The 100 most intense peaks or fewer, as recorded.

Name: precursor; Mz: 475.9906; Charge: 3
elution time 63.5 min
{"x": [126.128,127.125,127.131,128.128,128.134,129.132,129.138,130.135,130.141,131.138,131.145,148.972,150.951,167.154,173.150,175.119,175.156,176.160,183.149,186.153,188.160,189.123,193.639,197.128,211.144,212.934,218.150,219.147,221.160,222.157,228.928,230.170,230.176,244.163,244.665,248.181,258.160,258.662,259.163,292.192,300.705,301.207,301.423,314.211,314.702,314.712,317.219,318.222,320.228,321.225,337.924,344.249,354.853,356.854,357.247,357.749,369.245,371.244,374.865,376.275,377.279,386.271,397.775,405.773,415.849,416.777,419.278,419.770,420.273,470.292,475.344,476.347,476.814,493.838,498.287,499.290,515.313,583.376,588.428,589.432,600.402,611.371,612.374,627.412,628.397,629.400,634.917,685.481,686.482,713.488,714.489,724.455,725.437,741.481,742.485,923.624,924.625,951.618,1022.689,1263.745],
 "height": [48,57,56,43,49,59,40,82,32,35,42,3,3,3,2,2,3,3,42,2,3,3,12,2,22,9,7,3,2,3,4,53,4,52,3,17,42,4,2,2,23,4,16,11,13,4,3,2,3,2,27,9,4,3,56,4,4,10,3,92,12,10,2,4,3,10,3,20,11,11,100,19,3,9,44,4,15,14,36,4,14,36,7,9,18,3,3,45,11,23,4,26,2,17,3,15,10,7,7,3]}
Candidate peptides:
#1 [TMT6plex]-REILPLVK[TMT6plex] (0.99)
Formula: C61[13C]8H122N14[15N]2O15 | Calculated monoisotopic mass: 1424.9485 Da | Error: +1.1 ppm | Explained intensity: 71% | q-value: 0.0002 | Protein: Serine/threonine-protein phosphatase 4 regulatory subunit 4 (Ppp4r4, Q8C0Y0) | Measured neutral mass: 1424.950 Da
Marked peaks:
tag reporter	126.128
tag reporter	127.125
tag reporter	127.131
tag reporter	128.128
tag reporter	128.134
tag reporter	129.132
tag reporter	129.138
tag reporter	130.135
tag reporter	130.141
tag reporter	131.138
tag reporter	131.145
LP-CO internal	183.149
b1(2+)	193.639
LP internal	211.144
tag ion	230.170
b2(2+)	258.160
b2(2+)+i	258.662
b2(2+)+2i	259.163
b3(2+)	314.702
b4(2+)	371.244
y1	376.275
y1+i	377.279
b1	386.271
b5(2+)	419.770
b5(2+)+i	420.273
b2-NH3	498.287
b2-NH3+i	499.290
b2	515.313
y3	588.428
y3+i	589.432
a3	600.402
b3-NH3	611.371
b3-NH3+i	612.374
b3	628.397
b3+i	629.400
y4	685.481
y4+i	686.482
a4	713.488
a4+i	714.489
b4-NH3	724.455
b4	741.481
b4+i	742.485
a6	923.624
a6+i	924.625
b6	951.618
y7-H2O	1022.689

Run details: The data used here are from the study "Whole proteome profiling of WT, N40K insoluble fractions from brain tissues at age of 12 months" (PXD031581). The sample derives from Mus musculus. The proteins were cleaved with trypsin. Acquisition details: instrument Q Exactive HF, fragmentation HCD.